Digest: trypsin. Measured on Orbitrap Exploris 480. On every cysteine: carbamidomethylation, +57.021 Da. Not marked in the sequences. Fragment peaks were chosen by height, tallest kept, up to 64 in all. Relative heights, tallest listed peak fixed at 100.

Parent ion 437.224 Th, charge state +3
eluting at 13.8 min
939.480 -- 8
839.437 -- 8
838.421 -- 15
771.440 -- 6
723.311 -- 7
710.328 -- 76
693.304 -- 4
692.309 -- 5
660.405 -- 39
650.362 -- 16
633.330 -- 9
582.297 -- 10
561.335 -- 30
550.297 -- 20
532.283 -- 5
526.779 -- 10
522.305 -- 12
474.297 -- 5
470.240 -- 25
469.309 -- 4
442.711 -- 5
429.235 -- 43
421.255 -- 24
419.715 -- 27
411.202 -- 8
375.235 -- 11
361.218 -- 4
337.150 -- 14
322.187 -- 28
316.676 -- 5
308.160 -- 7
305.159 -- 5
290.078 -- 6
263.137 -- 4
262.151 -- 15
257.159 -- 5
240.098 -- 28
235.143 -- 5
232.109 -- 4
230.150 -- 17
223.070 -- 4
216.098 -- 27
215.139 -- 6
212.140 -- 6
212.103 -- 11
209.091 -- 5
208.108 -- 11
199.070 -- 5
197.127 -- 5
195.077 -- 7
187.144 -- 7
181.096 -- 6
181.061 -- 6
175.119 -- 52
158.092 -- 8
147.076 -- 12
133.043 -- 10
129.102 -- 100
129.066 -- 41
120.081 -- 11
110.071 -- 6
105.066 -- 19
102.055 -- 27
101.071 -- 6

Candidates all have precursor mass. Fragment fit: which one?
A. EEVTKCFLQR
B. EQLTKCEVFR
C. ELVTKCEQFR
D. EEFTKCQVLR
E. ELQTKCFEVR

Result: B, EQLTKCEVFR. Counting the matched b and y ions gives 1 for A, 9 for B, 2 for C, 1 for D and 7 for E.

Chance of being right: 0.99
Explained peaks: Q immonium = 101.071, a1 = 102.055, F immonium = 120.081, C(cam) immonium = 133.043, y1-NH3 = 158.092, y1 = 175.119, int(LT-CO) = 187.144, int(LT-H2O) = 197.127, int(TK-H2O) = 212.140, int(LT) = 215.139, int(TK) = 230.150, b2-H2O = 240.098, int(CE) = 290.078, y2-NH3 = 305.159, y2 = 322.187, y6-NH3 2+ = 411.202, y6 2+ = 419.715, y3 = 421.255, y7 2+ = 470.240, y8 2+ = 526.779, y4-H2O = 532.283, y4 = 550.297, y9-NH3 2+ = 582.297, y5-NH3 = 693.304, y5 = 710.328, y6 = 838.421